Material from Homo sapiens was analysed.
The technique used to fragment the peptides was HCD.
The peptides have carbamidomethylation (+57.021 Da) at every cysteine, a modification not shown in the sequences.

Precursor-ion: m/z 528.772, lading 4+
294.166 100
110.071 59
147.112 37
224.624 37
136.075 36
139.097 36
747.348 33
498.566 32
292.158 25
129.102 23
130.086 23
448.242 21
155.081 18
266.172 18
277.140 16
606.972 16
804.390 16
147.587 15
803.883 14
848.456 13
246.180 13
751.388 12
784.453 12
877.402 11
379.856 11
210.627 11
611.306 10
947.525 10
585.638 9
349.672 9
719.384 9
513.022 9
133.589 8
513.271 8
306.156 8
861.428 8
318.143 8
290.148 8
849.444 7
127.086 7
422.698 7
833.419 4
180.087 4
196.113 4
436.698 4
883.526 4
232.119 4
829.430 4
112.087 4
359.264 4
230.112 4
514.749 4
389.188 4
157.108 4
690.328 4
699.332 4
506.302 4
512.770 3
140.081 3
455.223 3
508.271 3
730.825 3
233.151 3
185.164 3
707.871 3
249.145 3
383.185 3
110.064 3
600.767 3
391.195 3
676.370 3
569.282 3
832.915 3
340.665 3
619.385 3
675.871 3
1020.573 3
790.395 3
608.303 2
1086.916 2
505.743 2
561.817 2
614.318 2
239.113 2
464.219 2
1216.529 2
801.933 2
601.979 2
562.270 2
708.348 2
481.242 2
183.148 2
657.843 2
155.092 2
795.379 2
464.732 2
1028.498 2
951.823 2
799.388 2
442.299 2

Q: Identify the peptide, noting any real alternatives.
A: RHPGYSTQTHVNDLM[Oxidation]LVK
Match probability: 99%

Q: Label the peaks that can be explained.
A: 110.071 -> immonium H; 112.087 -> immonium R-NH3; 127.086 -> int(PG-CO); 129.102 -> y1-H2O; 130.086 -> y1-NH3; 136.075 -> immonium Y; 147.112 -> y1; 147.587 -> b2++; 155.081 -> int(PG); 196.113 -> b3++; 224.624 -> b4++; 230.112 -> int(TQ); 239.113 -> int(TH); 246.180 -> y2; 266.172 -> a2; 277.140 -> b2-NH3; 294.166 -> b2; 306.156 -> b5++; 318.143 -> int(PGY); 340.665 -> b6-H2O++; 349.672 -> b6++; 359.264 -> y3; 389.188 -> b10+++; 391.195 -> b7-H2O++; 442.299 -> y4-CH4SO; 448.242 -> b4; 455.223 -> b8-H2O++; 464.219 -> b8++; 498.566 -> b13+++; 505.743 -> b9-H2O++; 506.302 -> y4; 512.770 -> precursor-CH4SO++++; 514.749 -> b9++; 606.972 -> y16+++; 611.306 -> b5; 619.385 -> y5; 675.871 -> y12-CH4SO++; 676.370 -> y12-CH4SO++ isotope; 707.871 -> y12++; 719.384 -> y13-CH4SO++; 747.348 -> b13++; 751.388 -> y13++; 784.453 -> y7-CH4SO; 795.379 -> b14-NH3++; 799.388 -> b7; 803.883 -> b14++; 804.390 -> b14++ isotope; 829.430 -> y15-CH4SO++; 832.915 -> y14++; 833.419 -> y14++ isotope; 848.456 -> y7; 861.428 -> y15++; 877.402 -> b15++; 883.526 -> y8-CH4SO; 947.525 -> y8; 1028.498 -> b9

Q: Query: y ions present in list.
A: y1, y2, y3, y4, y5, y7, y8, y12, y13, y14, y15 and y16.

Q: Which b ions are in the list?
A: b2, b3, b4, b5, b6, b7, b8, b9, b10, b13, b14 and b15.

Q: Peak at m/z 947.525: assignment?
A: That's y8 at m/z 947.525, in other words the last 8 residues (VNDLMLVK), charge 1+.